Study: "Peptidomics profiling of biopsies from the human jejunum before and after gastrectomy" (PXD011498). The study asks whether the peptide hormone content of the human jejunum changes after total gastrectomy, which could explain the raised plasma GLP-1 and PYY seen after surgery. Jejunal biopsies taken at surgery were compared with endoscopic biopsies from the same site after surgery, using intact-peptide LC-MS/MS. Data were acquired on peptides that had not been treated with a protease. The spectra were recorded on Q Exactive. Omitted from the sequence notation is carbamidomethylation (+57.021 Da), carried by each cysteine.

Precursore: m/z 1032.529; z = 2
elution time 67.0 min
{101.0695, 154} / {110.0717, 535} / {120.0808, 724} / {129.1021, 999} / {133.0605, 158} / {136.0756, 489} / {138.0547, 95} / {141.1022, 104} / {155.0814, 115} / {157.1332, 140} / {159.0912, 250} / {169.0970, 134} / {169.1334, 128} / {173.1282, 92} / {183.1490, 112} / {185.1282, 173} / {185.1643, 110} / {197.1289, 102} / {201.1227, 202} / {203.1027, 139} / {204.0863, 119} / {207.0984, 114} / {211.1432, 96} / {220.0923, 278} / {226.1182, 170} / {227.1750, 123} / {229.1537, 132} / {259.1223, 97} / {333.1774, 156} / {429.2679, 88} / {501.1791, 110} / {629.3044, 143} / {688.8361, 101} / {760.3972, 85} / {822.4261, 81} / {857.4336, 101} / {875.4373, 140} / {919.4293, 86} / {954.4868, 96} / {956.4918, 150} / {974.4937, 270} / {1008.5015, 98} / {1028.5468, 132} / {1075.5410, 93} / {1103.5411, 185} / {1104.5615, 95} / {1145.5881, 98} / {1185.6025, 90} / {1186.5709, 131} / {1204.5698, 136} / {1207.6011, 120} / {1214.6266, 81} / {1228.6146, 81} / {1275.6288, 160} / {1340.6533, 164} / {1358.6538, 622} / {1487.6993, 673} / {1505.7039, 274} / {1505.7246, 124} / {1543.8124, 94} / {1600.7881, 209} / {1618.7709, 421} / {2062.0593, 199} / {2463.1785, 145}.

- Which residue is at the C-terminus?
  Asparagine, written N.

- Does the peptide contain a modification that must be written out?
  The answer is no.

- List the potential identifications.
  ALSSKSWDVETATELLLSN
Match confidence: 0.99

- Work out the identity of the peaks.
  133.06 is y1 | 157.13 is a2 | 159.09 is immonium W | 173.13 is internal LS-CO | 185.13 is b2 | 201.12 is internal LS | 220.09 is y2 | 227.18 is internal LL | 333.18 is y3 | 629.30 is b12-H2O 2+ | 688.84 is b13 2+ | 760.40 is b7 | 857.43 is b16-H2O 2+ | 875.44 is b8 | 956.49 is b9-H2O | 974.49 is b9 | 1075.54 is a10 | 1103.54 is b10 | 1186.57 is b11-H2O | 1204.57 is b11 | 1275.63 is b12 | 1358.65 is b13-H2O | 1487.70 is b14-H2O | 1505.70 is b14 | 1600.79 is b15-H2O | 1618.77 is b15